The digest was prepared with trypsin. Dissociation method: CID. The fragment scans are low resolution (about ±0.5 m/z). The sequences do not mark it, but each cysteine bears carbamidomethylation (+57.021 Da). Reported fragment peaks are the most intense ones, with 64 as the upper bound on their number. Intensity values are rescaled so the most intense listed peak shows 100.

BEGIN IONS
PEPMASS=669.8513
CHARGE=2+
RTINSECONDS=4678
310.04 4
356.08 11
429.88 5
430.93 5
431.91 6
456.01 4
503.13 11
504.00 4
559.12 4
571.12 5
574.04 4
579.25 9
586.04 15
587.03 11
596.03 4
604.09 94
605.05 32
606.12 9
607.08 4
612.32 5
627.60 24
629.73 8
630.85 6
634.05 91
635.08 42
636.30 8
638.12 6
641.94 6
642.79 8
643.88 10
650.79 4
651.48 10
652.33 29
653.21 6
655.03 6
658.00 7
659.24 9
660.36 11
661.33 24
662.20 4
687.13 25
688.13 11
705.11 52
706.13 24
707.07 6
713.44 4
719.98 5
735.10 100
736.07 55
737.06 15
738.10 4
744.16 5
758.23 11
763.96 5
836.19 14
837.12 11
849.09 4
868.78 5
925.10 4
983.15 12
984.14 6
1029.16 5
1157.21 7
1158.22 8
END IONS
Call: ELLFTTPGGLQY (prob. 0.98)
PTMs: none
Molecular formula: C63H95N13O19
Calculated monoisotopic mass: 1337.6867 Da
Precursor error: +1.0 ppm
Matched intensity: 63%
Bond coverage: 5 of 11
Peptide ends: one end was not made by the enzyme
Peak assignments: 310.04 -> y2; 356.08 -> b3; 503.13 -> b4; 504.00 -> b4 M+1; 586.04 -> b5-H2O; 604.09 -> b5; 605.05 -> b5 M+1; 634.05 -> y6; 635.08 -> y6 M+1; 687.13 -> b6-H2O; 688.13 -> b6-H2O M+1; 705.11 -> b6; 706.13 -> b6 M+1; 735.10 -> y7; 736.07 -> y7 M+1; 836.19 -> y8; 983.15 -> y9; 984.14 -> y9 M+1